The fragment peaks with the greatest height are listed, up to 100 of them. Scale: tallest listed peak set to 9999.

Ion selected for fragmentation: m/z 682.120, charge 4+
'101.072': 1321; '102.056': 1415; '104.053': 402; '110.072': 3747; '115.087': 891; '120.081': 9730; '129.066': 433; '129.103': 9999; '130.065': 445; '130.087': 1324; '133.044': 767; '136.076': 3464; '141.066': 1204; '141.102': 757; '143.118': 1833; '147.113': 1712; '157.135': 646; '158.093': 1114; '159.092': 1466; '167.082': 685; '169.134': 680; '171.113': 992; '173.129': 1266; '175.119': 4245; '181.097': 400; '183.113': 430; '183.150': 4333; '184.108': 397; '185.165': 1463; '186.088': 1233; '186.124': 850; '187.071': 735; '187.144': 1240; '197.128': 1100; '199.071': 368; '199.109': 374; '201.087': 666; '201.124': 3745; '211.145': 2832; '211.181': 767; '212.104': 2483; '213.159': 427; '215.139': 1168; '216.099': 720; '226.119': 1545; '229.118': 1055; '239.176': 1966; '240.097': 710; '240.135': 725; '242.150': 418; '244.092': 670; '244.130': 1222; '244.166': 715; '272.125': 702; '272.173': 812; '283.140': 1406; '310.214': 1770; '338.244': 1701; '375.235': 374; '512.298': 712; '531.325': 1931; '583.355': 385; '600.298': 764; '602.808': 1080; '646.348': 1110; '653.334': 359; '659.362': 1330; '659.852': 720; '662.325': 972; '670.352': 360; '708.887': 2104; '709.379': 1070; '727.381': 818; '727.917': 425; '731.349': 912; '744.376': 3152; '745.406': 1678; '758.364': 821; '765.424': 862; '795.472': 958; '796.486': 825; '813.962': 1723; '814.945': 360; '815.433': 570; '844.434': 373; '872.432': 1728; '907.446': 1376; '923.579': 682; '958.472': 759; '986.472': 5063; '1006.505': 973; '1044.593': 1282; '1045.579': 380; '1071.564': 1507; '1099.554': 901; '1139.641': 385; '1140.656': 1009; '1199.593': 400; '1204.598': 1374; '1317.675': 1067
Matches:
#1 DLVRVC(+57.02)ENIPIVLC(+57.02)GNKVDIKDR, probability 99%
Share of listed intensity explained: 29%
Bonds covered: 14 of 22
Precursor neutral mass: 2724.451 Da
Interpreted peaks: 986.472: b8 | 175.119: y1 | 201.124: a2 | 708.887: y12^2+ | 531.325: y4 | 310.214: int(PIV) | 872.432: b7 | 813.962: y14^2+ | 745.406: y6 | 1071.564: a9 | 102.056: immonium E | 1204.598: y10 | 659.362: y11^2+ | 1044.593: y9 | 158.093: y1-NH3 | 646.348: y5 | 602.808: y10^2+ | 1317.675: y11 | 229.118: b2 | 1099.554: b9 | 765.424: y13^2+ | 133.044: immonium C(cam) | 958.472: a8 | 583.355: b5 | 844.434: a7

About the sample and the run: The sample under study is from Homo sapiens. Digestion: trypsin. Fragment ions were generated by HCD.